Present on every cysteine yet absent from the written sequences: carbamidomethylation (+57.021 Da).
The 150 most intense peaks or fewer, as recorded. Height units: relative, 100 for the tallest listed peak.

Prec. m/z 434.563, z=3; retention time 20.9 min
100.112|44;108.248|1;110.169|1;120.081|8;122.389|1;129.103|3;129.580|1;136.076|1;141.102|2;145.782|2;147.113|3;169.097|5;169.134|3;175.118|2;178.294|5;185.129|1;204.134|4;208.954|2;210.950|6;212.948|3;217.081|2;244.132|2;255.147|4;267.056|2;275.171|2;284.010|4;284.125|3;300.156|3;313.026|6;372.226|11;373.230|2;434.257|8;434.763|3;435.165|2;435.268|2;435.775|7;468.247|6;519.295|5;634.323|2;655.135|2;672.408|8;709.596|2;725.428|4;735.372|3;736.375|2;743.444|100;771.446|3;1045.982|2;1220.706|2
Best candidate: LADPAVTDFPAGK
Assignment confidence: 99%
Runners-up: none in contention
Modifications: none; Monoisotopic mass: 1300.6663 Da; Bonds covered: 10 of 12; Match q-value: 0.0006; Species: Homo sapiens
Peak labels:
120.08 imm(F)
129.10 y1-H2O
147.11 y1
185.13 b2
204.13 y2
275.17 y3
300.16 b3
372.23 y4
373.23 y4 iso1
468.25 b5
519.30 y5
634.32 y6
735.37 y7
736.38 y7 iso1

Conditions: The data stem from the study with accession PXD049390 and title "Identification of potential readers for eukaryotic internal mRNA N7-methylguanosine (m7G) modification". This one is from Homo sapiens. The sample: strain: HepG2; material: cell lysate; extract: biotinylated RNA probe streptavidin pull-down; fraction: gel band 06. Proteolysis was carried out with trypsin. Instrument used: Orbitrap Fusion Lumos.